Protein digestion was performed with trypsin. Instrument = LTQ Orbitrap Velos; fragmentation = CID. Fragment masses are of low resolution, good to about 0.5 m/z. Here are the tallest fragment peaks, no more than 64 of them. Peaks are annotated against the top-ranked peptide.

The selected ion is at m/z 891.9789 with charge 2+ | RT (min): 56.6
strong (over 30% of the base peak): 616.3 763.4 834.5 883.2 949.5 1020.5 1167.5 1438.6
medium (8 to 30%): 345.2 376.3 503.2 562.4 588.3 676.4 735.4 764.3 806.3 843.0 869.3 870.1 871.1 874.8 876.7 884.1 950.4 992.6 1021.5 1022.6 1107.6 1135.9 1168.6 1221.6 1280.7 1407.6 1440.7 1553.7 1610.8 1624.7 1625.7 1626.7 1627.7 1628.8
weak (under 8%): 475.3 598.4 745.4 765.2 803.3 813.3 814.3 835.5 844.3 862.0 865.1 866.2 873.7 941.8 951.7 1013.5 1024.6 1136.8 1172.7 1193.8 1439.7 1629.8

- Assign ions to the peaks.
  345.2: b(1), 376.3: y(1), 503.2: b(3), 562.4: y(3), 588.3: a(4), 598.4: b(4)-18, 616.3: b(4), 676.4: y(4), 735.4: a(5), 763.4: y(5) or b(5), 834.5: b(6), 835.5: b(6) isotope, 883.2: parent-18(2+), 949.5: y(6), 950.4: y(6) isotope, 992.6: a(7), 1020.5: y(7), 1021.5: y(7) isotope, 1107.6: b(8), 1167.5: y(8), 1168.6: y(8) isotope, 1221.6: b(9), 1280.7: y(9), 1407.6: b(11), 1438.6: y(11), 1439.7: y(11) isotope

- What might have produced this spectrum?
  [TMT6plex]-DGTLFAWSNGEK[TMT6plex] - 99%